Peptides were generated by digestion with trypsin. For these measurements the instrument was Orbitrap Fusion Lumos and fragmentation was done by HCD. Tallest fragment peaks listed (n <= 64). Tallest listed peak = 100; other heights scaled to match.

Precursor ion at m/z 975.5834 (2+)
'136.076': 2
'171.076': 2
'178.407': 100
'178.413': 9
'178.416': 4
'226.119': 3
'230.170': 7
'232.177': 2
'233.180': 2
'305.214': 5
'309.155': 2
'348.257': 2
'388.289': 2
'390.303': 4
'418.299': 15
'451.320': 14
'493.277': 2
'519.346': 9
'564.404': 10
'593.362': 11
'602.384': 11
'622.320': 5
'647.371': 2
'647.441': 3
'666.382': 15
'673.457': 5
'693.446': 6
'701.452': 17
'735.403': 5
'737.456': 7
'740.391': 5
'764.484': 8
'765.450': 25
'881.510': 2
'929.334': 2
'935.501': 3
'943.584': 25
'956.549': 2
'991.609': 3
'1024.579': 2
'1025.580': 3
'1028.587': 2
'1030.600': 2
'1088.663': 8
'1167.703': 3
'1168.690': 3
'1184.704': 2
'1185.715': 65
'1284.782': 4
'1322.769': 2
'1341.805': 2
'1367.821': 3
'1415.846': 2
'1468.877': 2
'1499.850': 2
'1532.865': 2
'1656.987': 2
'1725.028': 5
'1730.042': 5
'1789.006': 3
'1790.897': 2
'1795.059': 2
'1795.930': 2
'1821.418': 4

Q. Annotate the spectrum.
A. y1 +K(+304.21) = 451.32, y2 +L = 564.40, y3 +E = 693.45, y4 +A = 764.48, y6 +NI = 991.61, y7 +P = 1088.66, y8 +P = 1185.72, y8^2 = 593.36, y9 +V = 1284.78, y11 +TM(+15.99) = 1532.87, b1 +(+304.21)-L = 418.30, b2 +T = 519.35, b3 +M(+15.99) = 666.38, b4 +V = 765.45, b11 = 1499.85, y8-18 = 1167.70, y10-64 = 1367.82, y11-64 = 1468.88, b3-64 = 602.38, b4-64 = 701.45, b10-64 = 1322.77, a1 = 390.30, a4 = 737.46, parent-64^2 = 943.58, int(PPN) = 309.16, int(PPNIA) = 493.28, int(PPNIAE) = 622.32, whole tag = 305.21

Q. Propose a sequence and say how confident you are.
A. (+304.21)-LTM(+15.99)VPPNIAELK(+304.21)
Match probability: 0.99
Next best: none found

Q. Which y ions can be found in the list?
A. y1, y2, y3, y4, y6, y7, y8, y9 and y11.

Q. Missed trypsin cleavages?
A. Count: 0.

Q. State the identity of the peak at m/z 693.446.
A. For m/z 693.446, the assignment is y3: the last 3 residues (ELK), charge 1+.